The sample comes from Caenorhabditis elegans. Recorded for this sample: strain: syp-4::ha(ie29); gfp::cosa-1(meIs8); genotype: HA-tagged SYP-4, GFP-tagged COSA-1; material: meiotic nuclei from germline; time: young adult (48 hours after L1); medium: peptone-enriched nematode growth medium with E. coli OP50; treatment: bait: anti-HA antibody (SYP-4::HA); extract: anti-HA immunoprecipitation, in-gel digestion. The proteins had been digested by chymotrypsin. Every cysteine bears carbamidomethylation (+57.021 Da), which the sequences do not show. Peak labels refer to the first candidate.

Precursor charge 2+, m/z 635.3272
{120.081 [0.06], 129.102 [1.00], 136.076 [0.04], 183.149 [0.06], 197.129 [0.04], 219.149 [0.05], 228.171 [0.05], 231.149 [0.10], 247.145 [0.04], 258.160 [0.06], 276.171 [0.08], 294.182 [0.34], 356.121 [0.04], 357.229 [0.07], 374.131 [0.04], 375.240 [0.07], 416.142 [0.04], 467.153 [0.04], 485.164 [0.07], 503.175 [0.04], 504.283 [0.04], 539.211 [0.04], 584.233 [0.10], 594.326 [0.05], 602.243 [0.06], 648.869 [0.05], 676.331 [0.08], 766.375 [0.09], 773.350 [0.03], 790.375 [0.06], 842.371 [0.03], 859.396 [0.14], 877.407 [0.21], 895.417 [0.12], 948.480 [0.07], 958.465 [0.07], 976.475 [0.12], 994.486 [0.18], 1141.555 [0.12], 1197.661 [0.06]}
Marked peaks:
120.081,immonium F
219.149,FV-CO internal
228.171,VK internal
247.145,FV internal
258.160,b2-H2O
276.171,b2
294.182,y2
357.229,b3-H2O
374.131,GDNS internal
375.240,b3
416.142,EGDN internal
504.283,b4
594.326,y5
676.331,b6
766.375,y7
773.350,b7-NH3
790.375,b7
859.396,b8-H2O
877.407,b8
895.417,y8
948.480,a9
958.465,b9-H2O
976.475,b9
994.486,y9
1141.555,y10
Candidate: KFVEGDNSVKF, near certain
Matched intensity: 57%
Cleavages seen: 8 of 10
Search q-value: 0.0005
Protein match: Large ribosomal subunit protein mL50 (mrpl-50, Q22623)
Neutral mass: 1268.640 Da
Residues whose order the peaks leave open: G5-D6, K10-F11